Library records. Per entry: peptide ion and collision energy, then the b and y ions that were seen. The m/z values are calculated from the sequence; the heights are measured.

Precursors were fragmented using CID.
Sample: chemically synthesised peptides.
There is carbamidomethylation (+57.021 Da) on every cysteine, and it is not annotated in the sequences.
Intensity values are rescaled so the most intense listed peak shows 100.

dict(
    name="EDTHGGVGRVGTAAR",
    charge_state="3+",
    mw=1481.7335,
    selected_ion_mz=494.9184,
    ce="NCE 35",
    peaks=[
    (175.119,1.4,"y1"),
    (394.230,15.7,"y8++"),
    (418.241,1.4,"y4"),
    (443.764,4.3,"y9++"),
    (455.212,4.3,"b9++"),
    (472.275,24.3,"y10++"),
    (475.262,7.1,"y5"),
    (483.183,65.7,"b4"),
    (500.786,100.0,"y11++"),
    (569.315,11.4,"y12++"),
    (574.331,5.7,"y6"),
    (619.839,8.6,"y13++"),
    (654.818,2.9,"b14++")
]
)

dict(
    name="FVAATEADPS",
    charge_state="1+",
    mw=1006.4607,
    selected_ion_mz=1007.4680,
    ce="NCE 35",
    peaks=[
    (490.266,2.0,"b5"),
    (518.209,1.0,"y5"),
    (619.257,10.0,"y6"),
    (690.346,10.0,"b7"),
    (761.331,2.0,"y8"),
    (805.373,100.0,"b8"),
    (902.425,5.0,"b9")
]
)

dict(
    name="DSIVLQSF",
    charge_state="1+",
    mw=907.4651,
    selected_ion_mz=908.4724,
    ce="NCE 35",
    peaks=[
    (316.150,7.0,"b3"),
    (381.177,9.0,"y3"),
    (415.219,23.0,"b4"),
    (494.261,16.0,"y4"),
    (528.303,37.0,"b5"),
    (593.329,14.0,"y5"),
    (656.361,47.0,"b6"),
    (706.413,4.0,"y6"),
    (743.393,100.0,"b7")
]
)

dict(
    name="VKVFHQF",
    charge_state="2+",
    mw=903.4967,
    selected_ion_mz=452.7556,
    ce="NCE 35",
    peaks=[
    (166.086,17.0,"y1"),
    (228.171,26.0,"b2"),
    (237.657,1.0,"b4++"),
    (294.145,11.0,"y2"),
    (306.187,3.0,"b5++"),
    (327.239,12.0,"b3"),
    (339.174,4.0,"y5++"),
    (370.216,46.0,"b6++"),
    (403.221,51.0,"y6++"),
    (431.204,100.0,"y3"),
    (474.307,4.0,"b4"),
    (578.272,23.0,"y4"),
    (611.366,18.0,"b5"),
    (677.341,100.0,"y5"),
    (739.425,12.0,"b6"),
    (805.436,4.0,"y6")
]
)

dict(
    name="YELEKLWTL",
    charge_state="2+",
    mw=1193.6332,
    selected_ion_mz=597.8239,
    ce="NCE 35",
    peaks=[
    (233.150,22.0,"y2"),
    (293.113,56.0,"b2"),
    (395.229,1.0,"y6++"),
    (406.197,11.0,"b3"),
    (419.229,6.0,"y3"),
    (451.771,2.0,"y7++"),
    (532.313,39.0,"y4"),
    (535.240,14.0,"b4"),
    (660.408,15.0,"y5"),
    (663.335,5.0,"b5"),
    (776.419,10.0,"b6"),
    (789.451,26.0,"y6"),
    (902.535,100.0,"y7"),
    (962.498,41.0,"b7"),
    (1031.577,2.0,"y8"),
    (1063.546,10.0,"b8")
]
)

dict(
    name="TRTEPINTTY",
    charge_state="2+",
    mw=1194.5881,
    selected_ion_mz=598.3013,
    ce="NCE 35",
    peaks=[
    (182.081,8.7,"y1"),
    (258.156,2.2,"b2"),
    (283.129,21.7,"y2"),
    (384.177,10.9,"y3"),
    (406.717,4.3,"b7++"),
    (457.241,17.4,"b8++"),
    (488.246,50.0,"b4"),
    (507.764,100.0,"b9++"),
    (698.383,37.0,"b6"),
    (708.356,39.1,"y6"),
    (812.426,32.6,"b7"),
    (913.474,39.1,"b8"),
    (938.447,4.3,"y8"),
    (1014.521,34.8,"b9")
]
)

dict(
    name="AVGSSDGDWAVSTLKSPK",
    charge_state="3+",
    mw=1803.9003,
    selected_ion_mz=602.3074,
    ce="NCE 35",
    peaks=[
    (702.362,2.0,"y13++"),
    (745.878,5.0,"y14++"),
    (789.394,4.0,"y15++"),
    (817.905,100.0,"y16++")
]
)